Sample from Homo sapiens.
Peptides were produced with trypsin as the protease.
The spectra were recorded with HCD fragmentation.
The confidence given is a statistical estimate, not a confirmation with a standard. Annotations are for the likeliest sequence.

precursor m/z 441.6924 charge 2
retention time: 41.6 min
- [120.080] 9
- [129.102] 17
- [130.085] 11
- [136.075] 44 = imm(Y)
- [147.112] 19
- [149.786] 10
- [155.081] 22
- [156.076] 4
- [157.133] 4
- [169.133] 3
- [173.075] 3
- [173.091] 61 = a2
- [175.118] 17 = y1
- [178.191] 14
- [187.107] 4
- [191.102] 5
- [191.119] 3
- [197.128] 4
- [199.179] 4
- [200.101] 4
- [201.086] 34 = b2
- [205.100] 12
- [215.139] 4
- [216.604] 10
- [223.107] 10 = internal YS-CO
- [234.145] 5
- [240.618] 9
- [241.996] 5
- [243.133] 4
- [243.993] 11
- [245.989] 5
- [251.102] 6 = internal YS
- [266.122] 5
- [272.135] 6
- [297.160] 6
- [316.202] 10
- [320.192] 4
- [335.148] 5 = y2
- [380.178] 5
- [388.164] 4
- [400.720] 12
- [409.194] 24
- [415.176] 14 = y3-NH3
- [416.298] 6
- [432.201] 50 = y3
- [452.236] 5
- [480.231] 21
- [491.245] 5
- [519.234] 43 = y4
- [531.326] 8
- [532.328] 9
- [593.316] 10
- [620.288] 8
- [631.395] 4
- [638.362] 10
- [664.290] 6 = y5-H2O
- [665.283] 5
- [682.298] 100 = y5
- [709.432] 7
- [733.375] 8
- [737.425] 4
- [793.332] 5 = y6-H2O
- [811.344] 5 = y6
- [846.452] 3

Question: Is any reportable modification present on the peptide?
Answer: Yes, this peptide carries carbamidomethylation on C6.

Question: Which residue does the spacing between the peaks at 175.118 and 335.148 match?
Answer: The interval measures 160.030 and matches cysteine (C) with carbamidomethylation, residue mass 160.031.

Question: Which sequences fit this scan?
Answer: AEYSPC[Carbamidomethyl]R
Conf.: 0.99
Other possibilities: n/a
Likely interfering peptide: RDHALLEEQSK [z=3] - y1 147.11, y2 234.15, b2 272.14, b3 409.19, b4 480.23, y4 491.25, b5 593.32, y5 620.29, y6 733.38, y7 846.45